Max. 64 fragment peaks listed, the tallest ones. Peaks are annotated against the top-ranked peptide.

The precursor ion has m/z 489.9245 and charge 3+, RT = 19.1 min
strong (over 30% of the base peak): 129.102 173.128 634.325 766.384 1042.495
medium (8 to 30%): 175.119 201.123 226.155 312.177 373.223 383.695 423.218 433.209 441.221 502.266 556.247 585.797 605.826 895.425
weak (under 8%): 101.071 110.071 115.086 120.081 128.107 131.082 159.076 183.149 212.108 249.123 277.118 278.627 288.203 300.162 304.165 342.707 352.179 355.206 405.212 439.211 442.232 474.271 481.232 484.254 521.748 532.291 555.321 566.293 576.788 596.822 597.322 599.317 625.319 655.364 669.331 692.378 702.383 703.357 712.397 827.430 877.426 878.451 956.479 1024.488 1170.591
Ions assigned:
ion	m/z
y1 +R	175.119
y2 +H	312.177
y3 +E	441.221
y4 +D	556.247
y4++	278.627
y5 +L	669.331
y6 +P	766.384
y6++	383.695
y7 +E	895.425
y8 +F	1042.495
y8++	521.748
y9 +K	1170.591
y9++	585.797
y10++ +P	634.325
y10+++	423.218
b2 +TV	201.123
b6	702.383
y3-H2O++	212.108
y7-H2O++	439.211
y8-H2O	1024.488
y9-H2O++	576.788
y10-H2O++	625.319
a2	173.128
precursor-NH3+++	484.254
int PK	226.155
int FE-CO	249.123
int FE	277.118
int PKF	373.223
int KFE	405.212
int PKFE	502.266
int PKFEP	599.317
int PKFEPL	712.397
immonium H	110.071
immonium F	120.081
Candidate: TVPKFEPLDEHR
Reliability: 0.99
Next best: none
Mods: none
Molecular formula: C66H102N18O20
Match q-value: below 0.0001
Protein match: Lipoprotein (Amuc_0524, B2UNZ2)
Protein positions: 48-59
Taxon: Akkermansia muciniphila
Precursor neutral mass: 1466.752 Da
Residues whose order the peaks leave open: T1-V2

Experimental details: The sample material stems from Akkermansia muciniphila ATCC BAA-835. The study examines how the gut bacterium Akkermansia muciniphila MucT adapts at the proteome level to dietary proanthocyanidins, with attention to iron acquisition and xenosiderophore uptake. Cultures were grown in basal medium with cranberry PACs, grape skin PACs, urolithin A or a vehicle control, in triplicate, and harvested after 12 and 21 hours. The sample: strain: MucT (ATCC BAA-835); material: cells; medium: basal medium; treatment: vehicle control; time: 12 h. Protease used: trypsin. Acquisition details: instrument Orbitrap Exploris 480, fragmentation HCD.